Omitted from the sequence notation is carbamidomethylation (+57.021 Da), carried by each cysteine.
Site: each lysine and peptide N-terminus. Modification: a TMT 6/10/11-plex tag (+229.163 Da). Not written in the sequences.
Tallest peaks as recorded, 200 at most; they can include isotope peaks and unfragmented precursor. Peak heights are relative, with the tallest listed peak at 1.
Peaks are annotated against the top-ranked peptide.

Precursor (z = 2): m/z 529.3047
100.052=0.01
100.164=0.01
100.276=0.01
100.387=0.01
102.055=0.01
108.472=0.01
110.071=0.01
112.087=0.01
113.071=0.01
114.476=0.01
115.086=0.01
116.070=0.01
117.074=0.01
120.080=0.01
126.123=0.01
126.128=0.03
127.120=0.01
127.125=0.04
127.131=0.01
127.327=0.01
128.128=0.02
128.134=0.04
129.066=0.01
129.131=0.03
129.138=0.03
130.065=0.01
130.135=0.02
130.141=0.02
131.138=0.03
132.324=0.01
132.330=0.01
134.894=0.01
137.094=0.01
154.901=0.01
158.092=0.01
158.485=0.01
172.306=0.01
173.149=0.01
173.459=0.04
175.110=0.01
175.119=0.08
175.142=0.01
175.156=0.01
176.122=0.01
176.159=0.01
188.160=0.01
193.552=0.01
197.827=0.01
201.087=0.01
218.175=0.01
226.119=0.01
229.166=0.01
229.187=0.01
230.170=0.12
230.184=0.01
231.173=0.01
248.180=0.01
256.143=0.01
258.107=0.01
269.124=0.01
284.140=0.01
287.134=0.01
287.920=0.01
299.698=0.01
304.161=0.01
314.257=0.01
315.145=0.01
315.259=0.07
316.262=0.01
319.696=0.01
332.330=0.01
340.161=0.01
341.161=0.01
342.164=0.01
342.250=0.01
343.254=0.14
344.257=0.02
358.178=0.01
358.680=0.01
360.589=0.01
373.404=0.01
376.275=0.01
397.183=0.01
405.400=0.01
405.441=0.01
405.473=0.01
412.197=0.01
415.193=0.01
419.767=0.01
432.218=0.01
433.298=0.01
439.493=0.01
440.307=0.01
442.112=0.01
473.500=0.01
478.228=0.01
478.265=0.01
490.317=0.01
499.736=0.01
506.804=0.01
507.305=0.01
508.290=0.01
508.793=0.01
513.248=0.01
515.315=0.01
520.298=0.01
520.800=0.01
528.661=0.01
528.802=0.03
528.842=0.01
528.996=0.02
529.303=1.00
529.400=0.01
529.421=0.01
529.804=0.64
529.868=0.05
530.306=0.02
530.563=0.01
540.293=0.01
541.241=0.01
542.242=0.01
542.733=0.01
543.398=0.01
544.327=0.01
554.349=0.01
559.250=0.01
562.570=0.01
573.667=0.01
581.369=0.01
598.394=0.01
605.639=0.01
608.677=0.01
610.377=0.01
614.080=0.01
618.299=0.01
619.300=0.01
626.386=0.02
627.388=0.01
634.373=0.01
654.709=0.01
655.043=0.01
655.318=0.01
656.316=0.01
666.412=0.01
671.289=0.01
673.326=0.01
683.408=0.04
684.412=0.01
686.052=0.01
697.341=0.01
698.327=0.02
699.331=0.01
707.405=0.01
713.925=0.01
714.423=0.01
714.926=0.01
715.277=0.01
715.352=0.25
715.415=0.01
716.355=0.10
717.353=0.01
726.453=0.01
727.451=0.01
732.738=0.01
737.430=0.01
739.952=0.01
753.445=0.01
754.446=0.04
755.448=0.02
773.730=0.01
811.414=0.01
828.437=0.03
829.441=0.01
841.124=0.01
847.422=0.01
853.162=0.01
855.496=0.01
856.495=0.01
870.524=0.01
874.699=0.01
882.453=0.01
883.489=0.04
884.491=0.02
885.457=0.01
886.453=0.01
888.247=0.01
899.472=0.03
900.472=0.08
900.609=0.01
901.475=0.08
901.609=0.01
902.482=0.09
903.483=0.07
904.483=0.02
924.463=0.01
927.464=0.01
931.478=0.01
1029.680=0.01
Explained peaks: 175.119 -> y1 +R, 304.161 -> y2 +E, 432.218 -> y4 +GA, 618.299 -> y5 +W, 715.352 -> y6 +P, 358.178 -> y6²⁺, 343.254 -> b1 +L, 440.307 -> b2 +P, 626.386 -> b3 +W, 683.408 -> b4 +G, 754.446 -> b5 +A, 883.489 -> b6 +E, 158.092 -> y1-NH3, 287.134 -> y2-NH3, 415.193 -> y4-NH3, 697.341 -> y6-H2O, 698.327 -> y6-NH3, 315.259 -> a1, 598.394 -> a3, 726.453 -> a5, 855.496 -> a6, 520.298 -> parent-H2O²⁺, 529.303 -> parent²⁺, 129.066 -> int. GA, 201.087 -> int. AE, 256.143 -> int. PW-CO, 258.107 -> int. GAE, 284.140 -> int. PW, 315.145 -> int. WGA, 341.161 -> int. PWG, 412.197 -> int. PWGA, 541.241 -> int. PWGAE, 102.055 -> E immonium, 112.087 -> R-NH3 immonium, 230.170 -> cleaved tag, 126.123 -> reporter ion, 126.128 -> reporter ion, 127.120 -> reporter ion, 127.125 -> reporter ion, 127.131 -> reporter ion, 128.128 -> reporter ion, 128.134 -> reporter ion, 129.131 -> reporter ion, 129.138 -> reporter ion, 130.135 -> reporter ion, 130.141 -> reporter ion, 131.138 -> reporter ion, 176.122 -> y1 isotope, 231.173 -> cleaved tag isotope, 316.262 -> a1 isotope, 342.164 -> int. PWG isotope, 344.257 -> b1 isotope, 358.680 -> y6²⁺ isotope, 520.800 -> parent-H2O²⁺ isotope, 529.804 -> parent²⁺ isotope, 530.306 -> parent²⁺ 2nd isotope, 542.242 -> int. PWGAE isotope, 619.300 -> y5 isotope, 627.388 -> b3 isotope, 684.412 -> b4 isotope, 699.331 -> y6-NH3 isotope, 716.355 -> y6 isotope, 717.353 -> y6 2nd isotope, 727.451 -> a5 isotope, 755.448 -> b5 isotope, 856.495 -> a6 isotope, 884.491 -> b6 isotope
Sequences that fit:
1. LPWGAER | 99%
Modified residues: only the fixed ones
Chemical formula: C46[13C]4H77N12[15N]O12
Precursor mass error: +2.8 ppm
Explained intensity: 78%
Bonds covered: 6 of 6
Source protein: Sperm-associated microtubule inner protein 4 (SPMIP4, Q8N865)
Location: 58-64
Protein's organism: Homo sapiens
Order not fixed by the main ion series: none

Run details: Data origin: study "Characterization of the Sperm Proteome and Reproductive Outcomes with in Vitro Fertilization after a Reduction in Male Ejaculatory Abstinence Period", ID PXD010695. Sample source (organism): Homo sapiens. Sample conditions: material: sperm from semen; clinical group: normal. For digestion, trypsin was used. Instrument: Orbitrap Fusion (fragmentation by HCD).